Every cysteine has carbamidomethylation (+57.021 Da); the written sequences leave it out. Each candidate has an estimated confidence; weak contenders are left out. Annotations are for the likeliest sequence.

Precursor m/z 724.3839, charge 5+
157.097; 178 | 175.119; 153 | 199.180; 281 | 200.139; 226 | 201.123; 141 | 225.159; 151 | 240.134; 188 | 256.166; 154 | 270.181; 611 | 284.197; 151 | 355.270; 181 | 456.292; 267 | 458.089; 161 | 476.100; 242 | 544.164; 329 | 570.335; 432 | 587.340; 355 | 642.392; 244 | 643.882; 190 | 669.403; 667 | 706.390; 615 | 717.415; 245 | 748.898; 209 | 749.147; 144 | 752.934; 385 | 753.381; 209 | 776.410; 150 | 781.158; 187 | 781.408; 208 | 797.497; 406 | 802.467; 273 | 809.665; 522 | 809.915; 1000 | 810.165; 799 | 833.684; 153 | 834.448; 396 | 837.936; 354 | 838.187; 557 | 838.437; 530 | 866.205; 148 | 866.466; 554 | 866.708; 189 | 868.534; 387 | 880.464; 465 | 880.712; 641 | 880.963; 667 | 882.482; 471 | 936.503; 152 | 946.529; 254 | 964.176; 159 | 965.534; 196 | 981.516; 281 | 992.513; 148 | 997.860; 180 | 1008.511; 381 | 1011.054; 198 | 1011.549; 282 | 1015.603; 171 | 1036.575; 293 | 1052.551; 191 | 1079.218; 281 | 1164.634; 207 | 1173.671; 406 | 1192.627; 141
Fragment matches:
* 669.403 = y6
* 270.181 = b3
* 882.482 = y16^2+
* 570.335 = y5
* 797.497 = y7
* 1173.671 = y11
* 868.534 = y8
* 752.934 = y14^2+
* 587.340 = y11^2+
* 1011.549 = y18^2+ 13C
* 1079.218 = y29^3+
* 802.467 = y15^2+
* 456.292 = y4
* 946.529 = y17^2+
* 717.415 = y13^2+
* 781.408 = b8-H2O
* 1011.054 = y18^2+
* 643.882 = y12^2+
* 997.860 = y27^3+
* 157.097 = b2
* 1015.603 = y9
* 964.176 = y26^3+
* 175.119 = y1
* 284.197 = int(GLI)
Top hit: VGLIDETANNKEEAIEKCVAFIGTFAKVNPLAR (99%)
Mods: only the fixed ones
Monoisotopic mass: 3616.8923 Da
Mass error: -2.5 ppm
Intensity explained: 36%
Backbone bonds with an ion: 20 of 32
Protein match: Enoyl-CoA delta isomerase 1, mitochondrial (Dmel\CG4598, Q9VL68)
Location: 196-228
Residues the ladder does not order: V1-G2, D5-E6, A8-I15, G23-T24, P30-A32
Another precursor seems to contribute: AALLNQYYALAFQGTLIM(ox)R/3 at m/z 725.05, with b3 256.166, y6 706.390, y7 834.448, y8 981.516, b9 1008.511, y9 1052.551, b11 1192.627

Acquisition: Species: Drosophila melanogaster. Sample details: material: ovary; genotype: transgenic Zucchini-TurboID; treatment: bait: Zucchini-TurboID; extract: streptavidin-enriched biotinylated peptides. Cleaved with trypsin. The peptide ions were fragmented by HCD; the mass spectrometer was Orbitrap Eclipse.